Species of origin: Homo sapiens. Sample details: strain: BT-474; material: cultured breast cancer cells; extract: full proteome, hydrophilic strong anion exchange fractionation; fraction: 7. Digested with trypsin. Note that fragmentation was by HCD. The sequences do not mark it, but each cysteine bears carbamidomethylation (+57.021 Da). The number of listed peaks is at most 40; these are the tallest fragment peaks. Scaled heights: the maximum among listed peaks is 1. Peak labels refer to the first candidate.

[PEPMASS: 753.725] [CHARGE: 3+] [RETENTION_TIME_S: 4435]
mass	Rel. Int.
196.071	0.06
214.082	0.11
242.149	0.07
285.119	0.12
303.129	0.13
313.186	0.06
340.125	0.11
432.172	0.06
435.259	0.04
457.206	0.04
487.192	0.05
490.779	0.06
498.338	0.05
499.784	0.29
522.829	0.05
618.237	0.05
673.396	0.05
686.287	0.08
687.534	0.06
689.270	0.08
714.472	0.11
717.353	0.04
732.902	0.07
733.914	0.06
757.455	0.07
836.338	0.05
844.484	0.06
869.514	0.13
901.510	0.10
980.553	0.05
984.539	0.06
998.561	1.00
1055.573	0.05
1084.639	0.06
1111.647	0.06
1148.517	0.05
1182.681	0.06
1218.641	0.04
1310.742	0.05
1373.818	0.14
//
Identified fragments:
* 498.338 = y(4)
* 757.455 = y(7) +GTT
* 844.484 = y(8) +S
* 901.510 = y(9) +G
* 998.561 = y(10) +P
* 499.784 = y(10)^2
* 1111.647 = y(11) +L
* 1182.681 = y(12) +A
* 1310.742 = y(13) +Q
* 303.129 = b(3) +[+43.0058]-STA
* 432.172 = b(4) +E
* 618.237 = b(6) +GE
* 689.270 = b(7) +A
* 836.338 = b(8) +F
* 1148.517 = b(11) +IQA
* 980.553 = y(10)-18
* 490.779 = y(10)-18^2
* 214.082 = b(2)-18
* 285.119 = b(3)-18
* 242.149 = internal IQ
* 313.186 = internal IQA
Peptide call: [+43.0058]-STAEGEAFIQALPGSGTTPLLR [99%]
Formula: C98H159N27O34; Calculated mass: 2258.1543 Da; Share of listed intensity explained: 67%; Backbone bonds with an ion: 13 of 21; Protein: Periplakin (PPL, O60437); Organism: Homo sapiens